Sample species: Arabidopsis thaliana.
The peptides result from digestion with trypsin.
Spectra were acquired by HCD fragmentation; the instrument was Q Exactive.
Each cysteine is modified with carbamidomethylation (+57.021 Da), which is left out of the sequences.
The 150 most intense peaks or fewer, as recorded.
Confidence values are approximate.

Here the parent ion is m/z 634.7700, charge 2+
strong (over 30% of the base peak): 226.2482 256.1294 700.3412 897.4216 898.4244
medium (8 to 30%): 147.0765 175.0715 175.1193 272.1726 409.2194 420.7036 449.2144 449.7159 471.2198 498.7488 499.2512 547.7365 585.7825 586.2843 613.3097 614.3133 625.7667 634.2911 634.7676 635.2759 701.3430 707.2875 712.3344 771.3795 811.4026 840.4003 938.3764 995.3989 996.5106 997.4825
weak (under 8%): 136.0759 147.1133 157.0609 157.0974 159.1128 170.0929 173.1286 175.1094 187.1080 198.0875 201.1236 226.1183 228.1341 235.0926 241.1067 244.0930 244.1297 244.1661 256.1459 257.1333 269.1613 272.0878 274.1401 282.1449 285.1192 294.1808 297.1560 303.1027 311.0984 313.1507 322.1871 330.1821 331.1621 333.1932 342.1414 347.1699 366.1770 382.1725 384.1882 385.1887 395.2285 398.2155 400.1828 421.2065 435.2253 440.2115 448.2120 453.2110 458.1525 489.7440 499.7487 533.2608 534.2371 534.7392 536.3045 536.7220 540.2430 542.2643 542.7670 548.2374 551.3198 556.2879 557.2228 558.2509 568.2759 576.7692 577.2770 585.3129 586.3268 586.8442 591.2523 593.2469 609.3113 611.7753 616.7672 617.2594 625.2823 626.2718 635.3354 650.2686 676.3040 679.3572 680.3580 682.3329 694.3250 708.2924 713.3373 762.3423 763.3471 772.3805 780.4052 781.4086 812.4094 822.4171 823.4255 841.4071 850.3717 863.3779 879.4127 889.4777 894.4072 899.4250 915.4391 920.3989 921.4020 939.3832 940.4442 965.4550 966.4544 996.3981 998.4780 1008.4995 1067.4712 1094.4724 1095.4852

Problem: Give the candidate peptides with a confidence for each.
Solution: SSVGS(+79.97)ASGFSFR
Probability correct: 99%

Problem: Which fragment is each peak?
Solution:
* 147.0765 = a2
* 157.0609 = b2-H2O
* 157.0974 = internal VG
* 159.1128 = internal SV-CO
* 175.0715 = b2
* 175.1193 = y1
* 187.1080 = internal SV
* 226.1183 = internal SVG-H2O
* 244.1297 = internal SVG
* 256.1294 = b3-H2O
* 257.1333 = b3-H2O isotope
* 274.1401 = b3
* 313.1507 = b4-H2O
* 322.1871 = y2
* 331.1621 = b4
* 400.1828 = b5-H3PO4
* 409.2194 = y3
* 420.7036 = y8-H3PO4(2+)
* 421.2065 = y8-H3PO4(2+) isotope
* 449.2144 = y9-H3PO4(2+)
* 449.7159 = y9-H3PO4(2+) isotope
* 471.2198 = b6-H3PO4
* 498.7488 = y10-H3PO4(2+)
* 499.2512 = y10-H3PO4(2+) isotope
* 499.7487 = y10-H3PO4(2+) 2nd isotope
* 542.2643 = y11-H3PO4(2+)
* 542.7670 = y11-H3PO4(2+) isotope
* 547.7365 = y10(2+)
* 548.2374 = y10(2+) isotope
* 556.2879 = y4
* 558.2509 = b7-H3PO4
* 585.7825 = precursor-H3PO4(2+)
* 586.2843 = precursor-H3PO4(2+) isotope
* 591.2523 = y11(2+)
* 613.3097 = y5
* 614.3133 = y5 isotope
* 625.7667 = precursor-H2O(2+)
* 626.2718 = precursor-H2O(2+) isotope
* 634.7676 = precursor(2+)
* 682.3329 = y6-H2O
* 700.3412 = y6
* 701.3430 = y6 isotope
* 762.3423 = b9-H3PO4
* 763.3471 = b9-H3PO4 isotope
* 771.3795 = y7
* 772.3805 = y7 isotope
* 840.4003 = y8-H3PO4
* 841.4071 = y8-H3PO4 isotope
* 897.4216 = y9-H3PO4
* 898.4244 = y9-H3PO4 isotope
* 899.4250 = y9-H3PO4 2nd isotope
* 938.3764 = y8
* 939.3832 = y8 isotope
* 995.3989 = y9
* 996.3981 = y9 isotope
* 1094.4724 = y10
* 1095.4852 = y10 isotope

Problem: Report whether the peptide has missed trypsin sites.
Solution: None.

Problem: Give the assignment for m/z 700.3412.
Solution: Peak m/z 700.3412 -> y6: the last 6 residues (SGFSFR), charge 1+.

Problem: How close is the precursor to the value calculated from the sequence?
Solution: Theory gives m/z 634.7690; the error is then +1.6 ppm.